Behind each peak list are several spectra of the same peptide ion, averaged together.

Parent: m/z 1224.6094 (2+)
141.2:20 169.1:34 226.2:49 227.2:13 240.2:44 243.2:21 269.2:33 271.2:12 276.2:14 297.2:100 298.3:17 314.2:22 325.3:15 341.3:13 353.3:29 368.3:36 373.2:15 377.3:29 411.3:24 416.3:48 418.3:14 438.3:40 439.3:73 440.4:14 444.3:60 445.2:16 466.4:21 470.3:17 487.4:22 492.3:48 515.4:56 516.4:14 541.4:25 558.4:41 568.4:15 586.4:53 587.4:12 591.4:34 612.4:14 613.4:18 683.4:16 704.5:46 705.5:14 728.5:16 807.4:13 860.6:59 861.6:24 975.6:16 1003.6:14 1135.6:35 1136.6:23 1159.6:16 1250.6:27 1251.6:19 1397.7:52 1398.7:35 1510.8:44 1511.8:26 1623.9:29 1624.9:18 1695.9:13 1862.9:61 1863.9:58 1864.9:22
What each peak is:
m/z 276.2: y2 +EK
m/z 377.3: y3 +T
m/z 492.3: y4 +D
m/z 591.4: y5 +V
m/z 704.5: y6 +L
m/z 860.6: y8 +GV
m/z 975.6: y9 +D
m/z 1135.6: y10 +C[+57.0215]
m/z 1250.6: y11 +D
m/z 1397.7: y12 +F
m/z 1510.8: y13 +L
m/z 1623.9: y14 +L
m/z 1862.9: y17 +PAA
m/z 240.2: b3 +AAP
m/z 368.3: b5 +AG
m/z 439.3: b6 +A
m/z 586.4: b7 +F
m/z 683.4: b8 +P
m/z 568.4: b7-H2O
m/z 807.4: b10-H2O
m/z 411.3: a6
m/z 558.4: a7
m/z 440.4: b6 iso1
m/z 587.4: b7 iso1
m/z 705.5: y6 iso1
m/z 861.6: y8 iso1
m/z 1136.6: y10 iso1
m/z 1251.6: y11 iso1
m/z 1398.7: y12 iso1
m/z 1511.8: y13 iso1
m/z 1624.9: y14 iso1
m/z 1863.9: y17 iso1
Assignment: AAPAGAFPAALLFDC[+57.0215]DGVLVDTEK
Posterior probability: 0.99
Modified residues: carbamidomethylation on C15
Chemical formula: C110H170N26O35S
Calculated monoisotopic mass: 2447.2043 Da
Bond coverage: 17 of 23

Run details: Biological source: Zea mays. Fragmentation mode: HCD. Fragment m/z values are accurate only to about 0.5.